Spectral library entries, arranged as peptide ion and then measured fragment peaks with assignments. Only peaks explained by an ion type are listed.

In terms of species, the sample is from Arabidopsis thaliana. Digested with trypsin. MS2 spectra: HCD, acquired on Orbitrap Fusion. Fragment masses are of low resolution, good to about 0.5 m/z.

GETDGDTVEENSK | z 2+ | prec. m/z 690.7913
216.18 10 y2-H2O
234.13 27 y2
270.06 10 b3-H2O
288.15 39 b3
331.19 13 y3-NH3
348.21 34 y3
385.09 10 b4-H2O
442.23 20 b5-H2O
460.22 15 b5
477.20 50 y4
557.13 18 b6-H2O
588.34 26 y5-H2O
606.37 91 y5
607.43 37 y5 iso1
658.24 17 b7-H2O
681.81 29 prec-H2O 2+
705.40 64 y6
706.39 12 y6 iso1
806.44 83 y7
807.43 20 y7 iso1
921.49 32 y8
922.41 14 y8 iso1
978.45 100 y9
979.37 48 y9 iso1
1093.47 98 y10
1094.55 36 y10 iso1
1194.55 49 y11
1195.54 23 y11 iso1
Certainty: firm, 99%

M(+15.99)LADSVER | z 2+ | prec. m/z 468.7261
233.10 72 a2
261.08 17 b2
287.17 5 y2-NH3
304.17 9 y2 or a3
332.25 8 b3
403.27 8 y3
490.29 45 y4
491.33 9 y4 iso1
588.33 2 y5-NH3
605.27 38 y5
606.33 16 y5 iso1
658.32 4 y6-H2O
659.29 5 y6-NH3
676.33 100 y6
677.34 30 y6 iso1
789.39 17 y7
790.40 11 y7 iso1
Certainty: firm, 99%

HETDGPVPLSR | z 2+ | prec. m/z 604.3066
239.11 27 a2
244.14 3 y2-H2O
245.18 3 y2-NH3
249.10 17 b2-H2O
262.25 3 y2
267.12 89 b2
368.23 8 b3
455.19 8 a4
472.29 27 y4
473.33 3 y4 iso1
483.15 17 b4
484.28 5 b4 iso1
540.28 7 b5
595.57 52 prec-H2O 2+
668.43 15 y6
725.46 89 y7
726.55 35 y7 iso1
736.34 9 b7
840.42 20 y8
841.36 9 y8 iso1
923.42 12 y9-H2O
941.49 100 y9
942.51 46 y9 iso1
1052.54 8 y10-H2O
1070.51 48 y10
1071.62 32 y10 iso1
Certainty: firm, 99%

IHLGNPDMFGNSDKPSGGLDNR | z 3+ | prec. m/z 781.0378
223.14 19 a2
251.10 87 b2
289.18 43 y2
364.38 31 b3
574.37 16 y5
743.57 100 y21 3+
763.86 13 b14 2+
815.34 63 y8
878.23 12 b8
903.85 21 y17 2+ or b18-H2O 2+
1046.46 68 y20 2+
1114.92 8 y21 2+
1316.50 17 y13
Certainty: firm, 99%